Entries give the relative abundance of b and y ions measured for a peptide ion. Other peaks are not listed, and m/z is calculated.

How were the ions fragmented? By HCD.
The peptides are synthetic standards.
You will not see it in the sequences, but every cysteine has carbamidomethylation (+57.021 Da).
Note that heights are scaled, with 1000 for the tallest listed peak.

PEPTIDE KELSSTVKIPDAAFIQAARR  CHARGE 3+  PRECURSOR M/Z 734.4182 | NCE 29
```
175.12 : 417 [y(1)+]
258.14 : 83 [b(2)+]
371.23 : 250 [b(3)+]
458.26 : 83 [b(4)+]
502.29 : 583 [y(9)++]
608.33 : 583 [y(11)++]
664.88 : 417 [y(12)++]
728.92 : 917 [y(13)++]
745.41 : 250 [b(7)+]
778.46 : 500 [y(14)++]
828.98 : 500 [y(15)++]
872.50 : 667 [y(16)++]
873.50 : 250 [b(8)+]
916.01 : 1000 [y(17)++]
972.55 : 833 [y(18)++]
1003.58 : 83 [y(9)+]
1037.08 : 333 [y(19)++]
```

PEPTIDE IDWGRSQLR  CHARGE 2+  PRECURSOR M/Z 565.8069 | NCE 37
```
175.12 : 140 [y(1)+]
229.12 : 30 [b(2)+]
288.20 : 10 [y(2)+]
358.71 : 20 [y(6)++]
416.26 : 10 [y(3)+]
451.75 : 1000 [y(7)++]
503.29 : 70 [y(4)+]
509.26 : 30 [y(8)++]
843.41 : 30 [b(7)+]
956.49 : 10 [b(8)+]
```

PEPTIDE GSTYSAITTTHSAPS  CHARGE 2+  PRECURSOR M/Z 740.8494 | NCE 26
```
203.10 : 1000 [y(2)+]
246.11 : 30 [b(3)+]
274.14 : 30 [y(3)+]
409.17 : 30 [b(4)+]
496.20 : 30 [b(5)+]
498.23 : 100 [y(5)+]
567.24 : 80 [b(6)+]
599.28 : 180 [y(6)+]
618.30 : 20 [y(12)++]
680.33 : 30 [b(7)+]
688.33 : 20 [b(14)++]
700.33 : 80 [y(7)+]
781.37 : 20 [b(8)+]
801.37 : 300 [y(8)+]
914.46 : 200 [y(9)+]
985.49 : 150 [y(10)+]
1072.53 : 210 [y(11)+]
1120.53 : 20 [b(11)+]
1207.56 : 40 [b(12)+]
1235.59 : 50 [y(12)+]
1278.60 : 360 [b(13)+]
```

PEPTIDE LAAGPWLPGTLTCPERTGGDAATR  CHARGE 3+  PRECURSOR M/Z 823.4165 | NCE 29
```
175.12 : 10 [y(1)+]
185.13 : 40 [b(2)+]
313.19 : 10 [b(4)+]
418.24 : 60 [y(4)+]
596.32 : 40 [b(6)+]
709.40 : 40 [b(7)+]
831.90 : 40 [y(16)++]
880.42 : 1000 [y(17)++]
936.97 : 100 [y(18)++]
1030.00 : 40 [y(19)++]
1078.53 : 80 [y(20)++]
1107.04 : 50 [y(21)++]
1142.56 : 30 [y(22)++]
```

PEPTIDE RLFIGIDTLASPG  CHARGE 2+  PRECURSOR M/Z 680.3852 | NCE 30
```
173.09 : 1000 [y(2)+]
260.12 : 360 [y(3)+]
331.16 : 20 [y(4)+]
350.73 : 10 [b(6)++]
408.24 : 10 [b(7)++]
417.26 : 20 [b(3)+]
458.77 : 120 [b(8)++]
515.31 : 30 [b(9)++]
530.34 : 40 [b(4)+]
550.83 : 20 [b(10)++]
587.37 : 20 [b(5)+]
594.34 : 20 [b(11)++]
700.45 : 50 [b(6)+]
815.48 : 110 [b(7)+]
916.53 : 160 [b(8)+]
1029.61 : 120 [b(9)+]
1100.65 : 240 [b(10)+]
1187.68 : 400 [b(11)+]
```

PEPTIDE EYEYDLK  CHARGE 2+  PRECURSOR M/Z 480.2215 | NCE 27
```
147.11 : 310 [y(1)+]
260.20 : 770 [y(2)+]
293.11 : 100 [b(2)+]
334.17 : 10 [y(5)++]
375.22 : 580 [y(3)+]
415.70 : 50 [y(6)++]
422.16 : 10 [b(3)+]
538.29 : 1000 [y(4)+]
667.33 : 940 [y(5)+]
830.39 : 70 [y(6)+]
```